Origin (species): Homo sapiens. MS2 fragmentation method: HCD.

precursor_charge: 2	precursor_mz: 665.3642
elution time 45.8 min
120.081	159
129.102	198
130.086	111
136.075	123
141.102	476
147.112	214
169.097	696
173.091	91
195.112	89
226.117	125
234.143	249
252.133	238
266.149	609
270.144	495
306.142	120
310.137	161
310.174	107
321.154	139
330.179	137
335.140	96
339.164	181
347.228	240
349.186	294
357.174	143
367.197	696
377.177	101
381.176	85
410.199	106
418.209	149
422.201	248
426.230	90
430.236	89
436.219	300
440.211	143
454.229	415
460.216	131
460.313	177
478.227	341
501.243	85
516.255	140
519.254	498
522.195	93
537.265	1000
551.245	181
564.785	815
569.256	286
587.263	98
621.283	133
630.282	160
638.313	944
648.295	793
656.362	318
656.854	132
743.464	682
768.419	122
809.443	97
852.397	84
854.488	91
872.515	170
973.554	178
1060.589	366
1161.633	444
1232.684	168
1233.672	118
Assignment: PATSTEPSVILSK
Probability correct: 99%
Calculated mass: 1328.7187 Da | Error: -3.7 ppm | Bond coverage: 9 of 12 | Species: Homo sapiens | Residues the ladder does not order: P1-A2, P7-V9
Peak annotations: 169.097 b2; 743.464 y7; 270.144 b3; 141.102 a2; 1161.633 y11; 1060.589 y10; 656.362 precursor-H2O++; 569.256 b6-H2O; 234.143 y2; 347.228 y3; 252.133 b3-H2O; 147.112 y1; 129.102 y1-H2O; 339.164 b4-H2O; 973.554 y9; 460.313 y4; 872.515 y8; 440.211 b5-H2O; 357.174 b4; 656.854 precursor-NH3++; 130.086 y1-NH3; 587.263 b6; 854.488 y8-H2O